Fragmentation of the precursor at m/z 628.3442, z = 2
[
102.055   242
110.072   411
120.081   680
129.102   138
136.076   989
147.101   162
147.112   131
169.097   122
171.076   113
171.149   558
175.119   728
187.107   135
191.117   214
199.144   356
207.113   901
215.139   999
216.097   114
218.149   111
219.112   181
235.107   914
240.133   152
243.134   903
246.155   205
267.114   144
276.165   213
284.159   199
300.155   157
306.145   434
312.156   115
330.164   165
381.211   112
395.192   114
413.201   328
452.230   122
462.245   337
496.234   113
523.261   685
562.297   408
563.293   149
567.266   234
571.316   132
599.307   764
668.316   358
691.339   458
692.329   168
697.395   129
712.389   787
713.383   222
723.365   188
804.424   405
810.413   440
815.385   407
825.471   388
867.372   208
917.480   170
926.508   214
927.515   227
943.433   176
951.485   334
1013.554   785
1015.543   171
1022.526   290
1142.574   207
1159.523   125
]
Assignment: LESTIIHWTR
ID confidence: 99%
Mods: none; Chemical formula: C57H90N16O16; Monoisotopic mass: 1254.6721 Da; Precursor error: +1.4 ppm; Intensity explained: 37%; Bond coverage: 8 of 9; Source protein: Dynein-1-beta heavy chain, flagellar inner arm I1 complex (DHC10, Q9MBF8)
Marked peaks: 215.139 -> a2, 243.134 -> b2, 712.389 -> y5, 1013.554 -> y8, 599.307 -> y4, 175.119 -> y1, 110.072 -> Imm-H, 825.471 -> y6, 462.245 -> y3, 413.201 -> b4-H2O, 102.055 -> Imm-E, 927.515 -> y7 13C, 926.508 -> y7, 276.165 -> y2, 330.164 -> b3, 563.293 -> y9-NH3^2, 312.156 -> b3-H2O
Looks chimeric with: AYAFLESAGTAR (2+), giving 235.107 -> b2, 246.155 -> y2, 306.145 -> b3, 562.297 -> y6, 691.339 -> y7, 804.424 -> y8, 951.485 -> y9, 1022.526 -> y10

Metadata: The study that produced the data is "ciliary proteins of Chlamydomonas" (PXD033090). In terms of species, the sample is from Chlamydomonas reinhardtii. Protease for the digest: trypsin. Acquired on Q Exactive HF with HCD.